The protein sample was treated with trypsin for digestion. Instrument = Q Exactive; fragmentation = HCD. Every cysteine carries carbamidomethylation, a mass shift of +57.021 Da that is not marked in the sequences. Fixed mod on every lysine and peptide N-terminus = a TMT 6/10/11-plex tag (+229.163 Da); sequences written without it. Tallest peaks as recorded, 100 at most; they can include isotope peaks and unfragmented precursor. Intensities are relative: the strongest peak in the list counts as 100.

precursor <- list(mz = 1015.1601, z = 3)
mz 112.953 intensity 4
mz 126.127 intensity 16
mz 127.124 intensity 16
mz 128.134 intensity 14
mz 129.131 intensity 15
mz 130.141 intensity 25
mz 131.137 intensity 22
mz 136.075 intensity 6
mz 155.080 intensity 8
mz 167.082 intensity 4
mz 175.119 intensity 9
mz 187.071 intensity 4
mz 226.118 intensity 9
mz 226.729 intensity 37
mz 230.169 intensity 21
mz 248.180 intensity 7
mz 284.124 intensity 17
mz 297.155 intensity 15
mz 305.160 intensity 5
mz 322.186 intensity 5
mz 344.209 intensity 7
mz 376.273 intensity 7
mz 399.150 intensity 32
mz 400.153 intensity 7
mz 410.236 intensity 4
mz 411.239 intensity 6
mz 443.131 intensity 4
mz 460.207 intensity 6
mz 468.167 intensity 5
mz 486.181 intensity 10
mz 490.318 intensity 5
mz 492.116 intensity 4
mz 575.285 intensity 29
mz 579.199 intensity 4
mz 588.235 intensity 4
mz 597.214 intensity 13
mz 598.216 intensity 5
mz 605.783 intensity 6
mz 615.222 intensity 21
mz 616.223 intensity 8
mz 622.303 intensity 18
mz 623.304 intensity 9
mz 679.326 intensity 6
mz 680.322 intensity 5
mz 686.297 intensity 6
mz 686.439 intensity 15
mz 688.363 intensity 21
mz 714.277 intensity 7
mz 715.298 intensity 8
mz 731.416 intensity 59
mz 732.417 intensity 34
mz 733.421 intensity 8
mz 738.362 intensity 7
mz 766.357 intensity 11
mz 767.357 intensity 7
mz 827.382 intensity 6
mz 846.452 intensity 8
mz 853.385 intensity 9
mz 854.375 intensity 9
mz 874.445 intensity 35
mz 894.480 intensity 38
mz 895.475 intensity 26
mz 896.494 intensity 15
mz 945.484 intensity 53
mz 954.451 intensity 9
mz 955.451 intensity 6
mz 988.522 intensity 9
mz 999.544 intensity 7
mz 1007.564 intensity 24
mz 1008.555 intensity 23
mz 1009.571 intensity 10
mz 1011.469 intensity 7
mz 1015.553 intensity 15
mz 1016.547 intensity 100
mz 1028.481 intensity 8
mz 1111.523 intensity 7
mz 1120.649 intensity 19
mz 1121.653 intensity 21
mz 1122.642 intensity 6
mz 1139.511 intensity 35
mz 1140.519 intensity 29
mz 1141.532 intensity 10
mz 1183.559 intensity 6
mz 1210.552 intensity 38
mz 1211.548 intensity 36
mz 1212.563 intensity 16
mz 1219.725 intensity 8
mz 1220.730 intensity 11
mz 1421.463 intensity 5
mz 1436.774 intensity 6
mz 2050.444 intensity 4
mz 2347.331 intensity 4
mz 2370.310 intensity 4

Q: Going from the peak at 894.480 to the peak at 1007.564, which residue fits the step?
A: The spacing of 113.084 matches leucine or isoleucine (L/I), whose residue mass is 113.084.

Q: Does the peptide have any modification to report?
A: No, nothing to report.

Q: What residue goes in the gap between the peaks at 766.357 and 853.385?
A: The difference is 87.028, which corresponds to serine (S), residue mass 87.032.

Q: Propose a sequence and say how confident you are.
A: NYDGSSTGQAPGEDSEVILYPQAIFR
Probability correct: 0.99

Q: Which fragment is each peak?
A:
m/z 175.119: y1 +R
m/z 322.186: y2 +F
m/z 731.416: y6
m/z 894.480: y7 +Y
m/z 1007.564: y8 +L
m/z 1120.649: y9 +I
m/z 1219.725: y10 +V
m/z 344.209: b1 +N
m/z 622.303: b3 +YD
m/z 679.326: b4 +G
m/z 766.357: b5 +S
m/z 853.385: b6 +S
m/z 954.451: b7 +T
m/z 1011.469: b8 +G
m/z 1139.511: b9 +Q
m/z 1210.552: b10 +A
m/z 305.160: y2-17
m/z 738.362: a5
m/z 1111.523: a9
m/z 226.118: internal APG
m/z 284.124: internal PGE
m/z 297.155: internal QAP
m/z 399.150: internal PGED
m/z 410.236: internal PQAI
m/z 486.181: internal PGEDS
m/z 615.222: internal PGEDSE
m/z 136.075: imm. Y
m/z 230.169: intact tag
m/z 126.127: tag reporter
m/z 127.124: tag reporter
m/z 128.134: tag reporter
m/z 129.131: tag reporter
m/z 130.141: tag reporter
m/z 131.137: tag reporter
m/z 400.153: internal PGED isotope
m/z 616.223: internal PGEDSE isotope
m/z 623.304: b3 isotope
m/z 680.322: b4 isotope
m/z 732.417: y6 isotope
m/z 733.421: y6 2nd isotope
m/z 767.357: b5 isotope
m/z 854.375: b6 isotope
m/z 895.475: y7 isotope
m/z 955.451: b7 isotope
m/z 1008.555: y8 isotope
m/z 1009.571: y8 2nd isotope
m/z 1121.653: y9 isotope
m/z 1122.642: y9 2nd isotope
m/z 1140.519: b9 isotope
m/z 1141.532: b9 2nd isotope
m/z 1211.548: b10 isotope
m/z 1212.563: b10 2nd isotope
m/z 1220.730: y10 isotope

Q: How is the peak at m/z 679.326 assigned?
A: That's b4 at m/z 679.326, in other words the first 4 residues (NYDG), charge 1+.